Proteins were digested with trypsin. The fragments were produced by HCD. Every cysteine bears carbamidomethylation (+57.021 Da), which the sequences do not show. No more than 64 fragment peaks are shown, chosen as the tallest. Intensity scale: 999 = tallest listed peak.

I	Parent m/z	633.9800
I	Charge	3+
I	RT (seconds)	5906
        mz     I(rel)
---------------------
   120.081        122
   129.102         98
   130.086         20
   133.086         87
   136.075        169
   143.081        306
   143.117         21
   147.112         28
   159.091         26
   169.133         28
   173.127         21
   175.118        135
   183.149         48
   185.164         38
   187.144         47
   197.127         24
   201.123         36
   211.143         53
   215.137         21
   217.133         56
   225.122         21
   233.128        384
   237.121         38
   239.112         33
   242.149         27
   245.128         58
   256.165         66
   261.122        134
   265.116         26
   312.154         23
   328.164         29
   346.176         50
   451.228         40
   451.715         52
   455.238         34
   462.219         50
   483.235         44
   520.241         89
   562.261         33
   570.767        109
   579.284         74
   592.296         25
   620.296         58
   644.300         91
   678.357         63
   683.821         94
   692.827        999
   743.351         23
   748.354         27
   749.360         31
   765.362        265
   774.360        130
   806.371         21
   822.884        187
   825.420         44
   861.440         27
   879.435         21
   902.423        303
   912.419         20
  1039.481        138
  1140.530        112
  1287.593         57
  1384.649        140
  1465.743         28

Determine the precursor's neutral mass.
Neutral mass: 1898.918 Da; formula: (m/z − 1.00728) × 3.

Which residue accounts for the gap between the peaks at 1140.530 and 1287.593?
The observed gap, 147.063, agrees with the residue mass of phenylalanine (F), 147.068.

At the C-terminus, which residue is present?
Arginine [R].

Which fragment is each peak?
175.118 [y(1) +R] | 451.228 [y(3) +FE] | 579.284 [y(4) +Q] | 765.362 [y(5) +W] | 902.423 [y(6) +H] | 451.715 [y(6)++] | 1039.481 [y(7) +H] | 520.241 [y(7)++] | 1140.530 [y(8) +T] | 570.767 [y(8)++] | 1287.593 [y(9) +F] | 644.300 [y(9)++] | 1384.649 [y(10) +P] | 692.827 [y(10)++] | 774.360 [y(11)++ +Y] | 822.884 [y(12)++ +P] | 879.435 [y(13)++ +L] | 143.081 [b(1) +(+43.01)-V] | 256.165 [b(2) +L] | 861.440 [b(7)] | 562.261 [y(4)-NH3] | 683.821 [y(10)-H2O++] | 183.149 [internal LP-CO] | 211.143 [internal LP] | 217.133 [internal PF-CO] | 233.128 [internal PY-CO] | 239.112 [internal TH] | 245.128 [internal PF] | 261.122 [internal PY] | 328.164 [internal PFT-H2O] | 346.176 [internal PFT] | 483.235 [internal PFTH] | 743.351 [internal PYPFTH] | 806.371 [internal PFTHHW] | 120.081 [immonium F] | 136.075 [immonium Y] | 159.091 [immonium W]

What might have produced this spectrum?
(+43.01)-VLPYPFTHHWQFER
Confidence in the match: almost certain, 99%